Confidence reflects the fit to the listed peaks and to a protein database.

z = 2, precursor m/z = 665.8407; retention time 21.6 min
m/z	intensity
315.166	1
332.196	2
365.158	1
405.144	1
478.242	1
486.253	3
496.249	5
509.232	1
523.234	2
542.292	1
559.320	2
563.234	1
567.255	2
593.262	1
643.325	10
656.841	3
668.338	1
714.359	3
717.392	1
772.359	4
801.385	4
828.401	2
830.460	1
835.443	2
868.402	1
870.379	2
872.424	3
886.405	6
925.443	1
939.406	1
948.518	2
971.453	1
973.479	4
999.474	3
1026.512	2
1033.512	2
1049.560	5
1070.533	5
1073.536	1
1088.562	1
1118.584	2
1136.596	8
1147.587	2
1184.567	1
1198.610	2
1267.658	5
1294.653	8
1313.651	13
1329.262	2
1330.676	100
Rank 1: (cam)-HSTIFENLANK
Chance of being right: 0.50
Runners-up: H(cam)STIFENLANK (0.40)
Localization is not certain.
From protein: Serotransferrin (TF, P02787)
Residues: 226-236
Species: Homo sapiens
Peak assignments under the best match: 315.166 y3-17; 332.196 y3; 365.158 b3-18; 478.242 b4-18; 496.249 b4; 542.292 y5-17; 559.320 y5; 643.325 b5; 656.841 precursor-18^2; 772.359 b6; 835.443 y7; 868.402 b7-18; 886.405 b7; 948.518 y8; 999.474 b8; 1049.560 y9; 1070.533 b9; 1118.584 y10-18; 1136.596 y10; 1184.567 b10; 1330.676 precursor

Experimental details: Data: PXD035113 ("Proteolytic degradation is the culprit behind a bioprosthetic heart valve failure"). The sample originates from Homo sapiens. Protease used: trypsin. Source instrument: maXis.